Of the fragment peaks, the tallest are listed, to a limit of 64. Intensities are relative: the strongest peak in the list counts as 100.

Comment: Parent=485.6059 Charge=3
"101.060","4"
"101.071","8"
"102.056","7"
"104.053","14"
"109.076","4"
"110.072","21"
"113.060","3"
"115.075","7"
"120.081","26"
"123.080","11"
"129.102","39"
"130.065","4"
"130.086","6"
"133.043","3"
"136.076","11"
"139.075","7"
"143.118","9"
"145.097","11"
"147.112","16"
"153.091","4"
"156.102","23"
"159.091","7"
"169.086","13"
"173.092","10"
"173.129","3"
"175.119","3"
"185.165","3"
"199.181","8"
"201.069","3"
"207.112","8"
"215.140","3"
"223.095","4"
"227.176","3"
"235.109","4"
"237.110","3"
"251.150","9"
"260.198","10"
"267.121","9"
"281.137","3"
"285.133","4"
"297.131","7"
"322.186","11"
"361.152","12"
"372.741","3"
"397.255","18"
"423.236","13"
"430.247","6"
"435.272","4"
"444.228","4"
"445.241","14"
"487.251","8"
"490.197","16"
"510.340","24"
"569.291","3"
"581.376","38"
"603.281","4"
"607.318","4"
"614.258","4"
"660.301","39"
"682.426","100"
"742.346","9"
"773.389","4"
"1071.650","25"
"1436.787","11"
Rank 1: C[Carbamidomethyl]K[Lactyl]ELGITALHIK
How sure: 75%
Matched peaks:
147.112	y1+
260.198	y2+
397.255	y3+
510.340	y4+
581.376	y5+
682.426	y6+
361.152	b2+
490.197	b3+
603.281	b4+
660.301	b5+
773.389	b6+
129.102	y1-H2O+
130.086	y1-NH3+
133.043	a1+
145.097	TA-CO internal
173.092	TA internal
215.140	IT internal
251.150	LH internal
322.186	ALH internal
423.236	TALH internal
435.272	ALHI internal
102.056	Imm-E
110.072	Imm-H

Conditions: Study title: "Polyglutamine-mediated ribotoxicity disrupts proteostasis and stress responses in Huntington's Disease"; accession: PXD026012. The study's record names Homo sapiens and Mus musculus. Sample conditions: method: HCD, Orbitrap MS/MS peak list (MaxQuant). Digestion: trypsin. The peak lists were processed by MaxQuant, which moves fragments of known charge to their 1+ m/z.